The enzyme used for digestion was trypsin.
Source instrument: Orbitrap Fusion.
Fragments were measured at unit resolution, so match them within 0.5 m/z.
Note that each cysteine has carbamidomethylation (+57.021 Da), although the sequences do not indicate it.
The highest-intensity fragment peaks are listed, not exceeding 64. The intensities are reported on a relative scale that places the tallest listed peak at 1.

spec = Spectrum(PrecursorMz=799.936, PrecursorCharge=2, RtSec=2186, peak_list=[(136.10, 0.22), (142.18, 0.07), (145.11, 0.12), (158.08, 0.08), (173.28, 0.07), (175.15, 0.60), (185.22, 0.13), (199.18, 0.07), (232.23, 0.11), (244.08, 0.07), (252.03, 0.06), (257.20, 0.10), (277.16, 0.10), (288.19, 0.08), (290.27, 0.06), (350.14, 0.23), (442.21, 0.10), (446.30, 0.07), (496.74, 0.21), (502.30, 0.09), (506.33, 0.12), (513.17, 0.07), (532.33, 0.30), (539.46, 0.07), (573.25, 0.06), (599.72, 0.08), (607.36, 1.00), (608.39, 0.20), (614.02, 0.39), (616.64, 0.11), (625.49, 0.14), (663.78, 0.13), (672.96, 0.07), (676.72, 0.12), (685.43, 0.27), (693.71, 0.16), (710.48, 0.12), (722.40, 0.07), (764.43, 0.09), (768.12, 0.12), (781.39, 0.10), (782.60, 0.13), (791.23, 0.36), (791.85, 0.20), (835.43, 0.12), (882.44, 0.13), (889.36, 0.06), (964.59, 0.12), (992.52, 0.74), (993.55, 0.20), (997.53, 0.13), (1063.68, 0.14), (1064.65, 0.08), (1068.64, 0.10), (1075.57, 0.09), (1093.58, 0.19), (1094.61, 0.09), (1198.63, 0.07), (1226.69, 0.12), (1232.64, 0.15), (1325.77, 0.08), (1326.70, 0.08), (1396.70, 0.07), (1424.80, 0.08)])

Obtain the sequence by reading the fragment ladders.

From precursor m/z 799.936 and charge 2+, the neutral mass comes to 1597.857 Da.

Reading the y ions from the C-terminus, with water plus a proton (19.018) as the start:
y1 175.15: +156.13 = R
y? 607.36: +432.21 = a gap, not read here
y? 722.40: +115.04 = D
y? 835.43: +113.03 = L/I
y? 964.59: +129.16 = E
y? 1093.58: +128.99 = E
Final y -> MH+: 505.28 = a gap, not read here

b ions: N-terminus first, starting mass one proton (1.007):
b? 350.14: +349.13 = a gap (could be W + Y, in either order)
b? 506.33: +156.19 = R
b? 764.43: +258.10 = perhaps E + E
b? 992.52: +228.09 = a gap (could be D + L/I, or E + V, or M + P, or N + N, in either order)
b? 1063.68: +71.16 = A
b? 1226.69: +163.01 = Y
b? 1325.77: +99.08 = V
b? 1424.80: +99.03 = V
Last b -> MH+ - H2O (whole peptide): 156.05 = R

What the steps support is [349.13 Da]REELDAYVVR; they leave the rest open. Any L could be I.

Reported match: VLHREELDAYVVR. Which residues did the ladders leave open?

- VLH: calculated 349.211, observed 349.13
The whole peptide comes to 1597.858 Da, against 1597.857 measured.

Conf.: 99%
Peaks accounted for: 136.10 -> imm Y, 158.08 -> y1-NH3, 175.15 -> y1, 185.22 -> a2, 257.20 -> y2-NH3, 350.14 -> b3, 496.74 -> b8^2+, 506.33 -> b4, 532.33 -> b9^2+, 607.36 -> y5, 608.39 -> y5 M+1, 614.02 -> b10^2+, 625.49 -> y10^2+, 722.40 -> y6, 764.43 -> b6, 791.23 -> prec-H2O^2+, 835.43 -> y7, 964.59 -> y8, 992.52 -> b8, 993.55 -> b8 M+1, 1063.68 -> b9, 1064.65 -> b9 M+1, 1075.57 -> y9-H2O, 1093.58 -> y9, 1094.61 -> y9 M+1, 1198.63 -> a10, 1226.69 -> b10, 1232.64 -> y10-NH3, 1325.77 -> b11, 1326.70 -> b11 M+1, 1396.70 -> a12, 1424.80 -> b12